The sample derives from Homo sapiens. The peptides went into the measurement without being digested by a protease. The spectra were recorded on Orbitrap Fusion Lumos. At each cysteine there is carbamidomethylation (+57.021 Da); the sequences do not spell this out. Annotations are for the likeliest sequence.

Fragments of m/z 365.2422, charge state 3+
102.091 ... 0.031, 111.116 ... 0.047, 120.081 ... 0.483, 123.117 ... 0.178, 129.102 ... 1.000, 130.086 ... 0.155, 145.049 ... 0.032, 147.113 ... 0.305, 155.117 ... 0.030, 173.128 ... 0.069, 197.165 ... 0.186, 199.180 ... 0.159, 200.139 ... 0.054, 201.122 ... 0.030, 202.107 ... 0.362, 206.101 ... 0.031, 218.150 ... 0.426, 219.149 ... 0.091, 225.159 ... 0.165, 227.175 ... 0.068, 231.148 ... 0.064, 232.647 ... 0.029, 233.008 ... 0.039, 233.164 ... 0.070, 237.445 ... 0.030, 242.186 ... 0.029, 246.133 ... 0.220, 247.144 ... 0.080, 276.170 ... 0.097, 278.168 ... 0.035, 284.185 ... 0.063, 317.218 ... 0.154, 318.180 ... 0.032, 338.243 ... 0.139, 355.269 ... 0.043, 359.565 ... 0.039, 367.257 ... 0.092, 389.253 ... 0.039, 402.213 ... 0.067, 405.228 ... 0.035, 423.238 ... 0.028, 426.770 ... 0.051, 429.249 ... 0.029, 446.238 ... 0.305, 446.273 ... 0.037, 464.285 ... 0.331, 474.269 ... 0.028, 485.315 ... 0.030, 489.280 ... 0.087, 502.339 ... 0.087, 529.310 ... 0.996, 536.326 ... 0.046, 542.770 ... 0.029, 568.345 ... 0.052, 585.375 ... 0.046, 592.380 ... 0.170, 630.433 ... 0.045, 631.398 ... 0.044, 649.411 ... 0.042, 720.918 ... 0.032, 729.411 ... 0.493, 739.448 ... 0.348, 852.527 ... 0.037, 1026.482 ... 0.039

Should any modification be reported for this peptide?
Nope.

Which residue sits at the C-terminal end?
Lysine, symbol K.

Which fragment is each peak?
147.113 y1 +K, 218.150 y2 +A, 317.218 y3 +V, 464.285 y4 +F, 232.647 y4²⁺, 592.380 y5 +K, 739.448 y6 +F, 852.527 y7 +L, 426.770 y7²⁺, 242.186 b2 +KL, 355.269 b3 +L, 502.339 b4 +F, 630.433 b5 +K, 389.253 b6²⁺ +F, 129.102 y1-H2O, 130.086 y1-NH3, 200.139 y2-H2O, 201.122 y2-NH3, 446.273 y4-H2O, 225.159 b2-NH3, 338.243 b3-NH3, 485.315 b4-NH3, 359.565 parent-NH3³⁺, 318.180 int. FVA, 423.238 int. FKF, 536.326 int. LFKF, 120.081 immonium F

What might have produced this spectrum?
{"KLLFKFVAK": "very high, 99%"}

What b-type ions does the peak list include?
b2, b3, b4, b5 and b6.

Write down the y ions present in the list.
y1, y2, y3, y4, y5, y6 and y7.

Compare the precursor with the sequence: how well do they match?
The mass error is -1.1 ppm, as the calculated m/z is 365.2426.

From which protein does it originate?
Trafficking protein particle complex subunit 11 (TRAPPC11, Q7Z392), residues 666 to 674.